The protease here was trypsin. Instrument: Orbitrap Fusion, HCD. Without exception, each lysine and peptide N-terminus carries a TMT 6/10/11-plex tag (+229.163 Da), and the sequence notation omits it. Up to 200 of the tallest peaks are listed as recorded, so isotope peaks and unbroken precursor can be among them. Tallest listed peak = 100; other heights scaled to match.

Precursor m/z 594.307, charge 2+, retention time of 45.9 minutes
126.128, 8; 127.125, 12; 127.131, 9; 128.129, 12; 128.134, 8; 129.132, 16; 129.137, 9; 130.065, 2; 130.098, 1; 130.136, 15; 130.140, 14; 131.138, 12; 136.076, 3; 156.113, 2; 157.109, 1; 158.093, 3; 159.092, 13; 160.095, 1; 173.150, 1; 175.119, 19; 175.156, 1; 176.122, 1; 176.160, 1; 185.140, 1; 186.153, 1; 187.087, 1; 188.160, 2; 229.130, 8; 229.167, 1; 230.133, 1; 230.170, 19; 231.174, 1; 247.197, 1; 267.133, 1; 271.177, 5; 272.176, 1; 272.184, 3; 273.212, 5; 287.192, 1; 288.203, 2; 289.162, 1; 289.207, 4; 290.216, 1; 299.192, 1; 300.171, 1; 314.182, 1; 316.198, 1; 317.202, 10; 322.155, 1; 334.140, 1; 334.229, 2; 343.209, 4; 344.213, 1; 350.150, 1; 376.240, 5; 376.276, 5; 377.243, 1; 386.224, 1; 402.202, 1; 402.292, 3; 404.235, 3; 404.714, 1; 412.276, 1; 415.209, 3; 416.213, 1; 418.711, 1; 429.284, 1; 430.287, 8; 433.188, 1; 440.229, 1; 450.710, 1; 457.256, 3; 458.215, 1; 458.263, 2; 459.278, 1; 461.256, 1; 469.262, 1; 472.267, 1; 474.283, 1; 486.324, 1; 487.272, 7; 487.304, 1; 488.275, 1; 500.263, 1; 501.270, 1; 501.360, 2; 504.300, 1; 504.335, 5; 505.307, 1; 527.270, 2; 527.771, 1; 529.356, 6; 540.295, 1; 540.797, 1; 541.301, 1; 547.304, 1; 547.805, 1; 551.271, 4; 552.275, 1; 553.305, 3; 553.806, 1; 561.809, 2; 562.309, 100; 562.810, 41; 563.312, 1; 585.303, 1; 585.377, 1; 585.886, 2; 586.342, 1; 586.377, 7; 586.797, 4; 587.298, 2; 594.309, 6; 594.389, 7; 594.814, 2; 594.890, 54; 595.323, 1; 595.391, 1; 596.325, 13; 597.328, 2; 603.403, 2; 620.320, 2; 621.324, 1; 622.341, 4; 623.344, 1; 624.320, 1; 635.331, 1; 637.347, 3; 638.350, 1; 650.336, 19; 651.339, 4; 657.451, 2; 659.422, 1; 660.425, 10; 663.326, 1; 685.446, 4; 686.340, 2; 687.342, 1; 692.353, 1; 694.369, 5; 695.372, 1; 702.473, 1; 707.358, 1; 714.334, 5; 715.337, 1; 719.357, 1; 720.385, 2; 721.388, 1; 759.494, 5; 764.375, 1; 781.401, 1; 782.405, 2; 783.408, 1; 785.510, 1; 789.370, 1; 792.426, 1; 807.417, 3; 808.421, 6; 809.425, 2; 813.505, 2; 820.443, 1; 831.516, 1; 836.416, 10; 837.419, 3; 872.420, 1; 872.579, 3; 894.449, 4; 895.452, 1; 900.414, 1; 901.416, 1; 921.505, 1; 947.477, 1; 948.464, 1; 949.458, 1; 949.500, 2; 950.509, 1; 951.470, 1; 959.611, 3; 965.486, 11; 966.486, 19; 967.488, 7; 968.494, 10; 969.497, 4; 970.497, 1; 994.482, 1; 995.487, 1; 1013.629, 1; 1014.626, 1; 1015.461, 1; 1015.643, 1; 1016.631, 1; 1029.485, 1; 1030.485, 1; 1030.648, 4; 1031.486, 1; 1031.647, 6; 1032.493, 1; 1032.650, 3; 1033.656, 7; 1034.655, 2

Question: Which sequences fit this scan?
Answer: SSM[Oxidation]YWLR [almost certain, 99%]

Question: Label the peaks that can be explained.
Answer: 126.128 is reporter ion, 127.125 is reporter ion, 127.131 is reporter ion, 128.129 is reporter ion, 128.134 is reporter ion, 129.132 is reporter ion, 129.137 is reporter ion, 130.136 is reporter ion, 130.140 is reporter ion, 131.138 is reporter ion, 136.076 is imm. Y, 157.109 is y1-18, 158.093 is y1-17, 159.092 is imm. W, 160.095 is imm. W 13C, 175.119 is y1, 176.122 is y1 13C, 230.170 is cleaved tag, 231.174 is cleaved tag 13C, 271.177 is y2-17, 288.203 is y2, 289.207 is a1, 317.202 is b1, 376.240 is a2, 377.243 is a2 13C, 386.224 is b2-18, 404.235 is b2, 457.256 is y3-17, 458.263 is y3-17 13C, 474.283 is y3, 487.272 is b3-64, 488.275 is b3-64 13C, 551.271 is b3, 552.275 is b3 13C, 562.309 is p-64^2+, 562.810 is p-64^2+ 13C, 563.312 is p-64^2+ 13C2, 585.303 is p-18^2+, 594.309 is p^2+, 594.814 is p^2+ 13C, 620.320 is y4-17, 621.324 is y4-17 13C, 637.347 is y4, 638.350 is y4 13C, 650.336 is b4-64, 651.339 is b4-64 13C, 686.340 is a4, 687.342 is a4 13C, 714.334 is b4, 715.337 is b4 13C, 720.385 is y5-64, 721.388 is y5-64 13C, 807.417 is y6-64, 836.416 is b5-64, 837.419 is b5-64 13C, 872.420 is a5, 900.414 is b5, 901.416 is b5 13C, 949.500 is b6-64, 950.509 is b6-64 13C, 995.487 is b6-18
Probable second peptide in the scan: SLVGVQK [z=2] - 376.276 is y1, 430.287 is b2, 504.335 is y2, 529.356 is b3, 586.377 is b4, 603.403 is y3, 660.425 is y4, 685.446 is b5, 759.494 is y5, 813.505 is b6, 872.579 is y6